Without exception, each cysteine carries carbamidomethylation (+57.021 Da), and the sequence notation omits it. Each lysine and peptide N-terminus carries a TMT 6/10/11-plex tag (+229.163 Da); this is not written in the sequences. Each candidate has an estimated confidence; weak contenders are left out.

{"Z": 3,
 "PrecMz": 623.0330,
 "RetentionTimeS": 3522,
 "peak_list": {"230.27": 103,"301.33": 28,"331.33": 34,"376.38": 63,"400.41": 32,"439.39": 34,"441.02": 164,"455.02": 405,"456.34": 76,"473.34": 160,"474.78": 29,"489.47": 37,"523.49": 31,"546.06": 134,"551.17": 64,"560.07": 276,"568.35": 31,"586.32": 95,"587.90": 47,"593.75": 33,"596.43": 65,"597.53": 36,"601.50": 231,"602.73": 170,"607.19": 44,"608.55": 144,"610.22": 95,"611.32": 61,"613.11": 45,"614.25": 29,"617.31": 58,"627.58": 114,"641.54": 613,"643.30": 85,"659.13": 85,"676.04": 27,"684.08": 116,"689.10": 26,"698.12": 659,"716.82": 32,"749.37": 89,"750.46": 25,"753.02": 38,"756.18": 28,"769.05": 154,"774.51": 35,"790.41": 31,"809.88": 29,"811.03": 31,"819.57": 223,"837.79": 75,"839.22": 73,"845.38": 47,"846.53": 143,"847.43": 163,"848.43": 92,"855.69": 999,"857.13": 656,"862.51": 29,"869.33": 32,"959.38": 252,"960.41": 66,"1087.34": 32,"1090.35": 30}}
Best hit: TGYKPLYIPSNR
Probability: 99%
Alternatives: none
Theoretical neutral mass: 1866.0769 Da
Precursor error: +0.1 ppm
Intensity explained: 39%
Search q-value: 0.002
Protein's organism: Homo sapiens
Neutral mass: 1866.077 Da
Order taken from the database: G2-Y3, P9-N11
Identified fragments: 698.12 is b8++ | 641.54 is b7++ | 455.02 is b4++ | 560.07 is b6++ | 959.38 is y8 | 847.43 is b11++ | 473.34 is y4 | 769.05 is y11++ | 586.32 is y5 | 749.37 is y6 | 659.13 is y9++ | 960.41 is y8 13C | 331.33 is b1 | 568.35 is y5-H2O | 862.51 is y7 | 750.46 is y6 13C

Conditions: Sample: Homo sapiens. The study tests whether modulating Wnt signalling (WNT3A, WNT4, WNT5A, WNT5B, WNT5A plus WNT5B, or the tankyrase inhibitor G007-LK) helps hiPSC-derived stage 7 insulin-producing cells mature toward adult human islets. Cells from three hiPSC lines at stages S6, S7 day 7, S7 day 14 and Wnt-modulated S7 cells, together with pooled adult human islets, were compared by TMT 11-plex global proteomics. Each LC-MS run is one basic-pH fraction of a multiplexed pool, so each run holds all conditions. Sample conditions: run type: fraction series; material: hiPSC-derived pancreatic endocrine cells and adult pancreatic islets (mixed in TMT pool); extract: basic pH reversed-phase peptide fraction. Digestion of the proteins employed trypsin. Fragmentation was carried out by CID, with Orbitrap Fusion as the instrument. Low-resolution MS/MS; allow 0.5 m/z on fragment masses.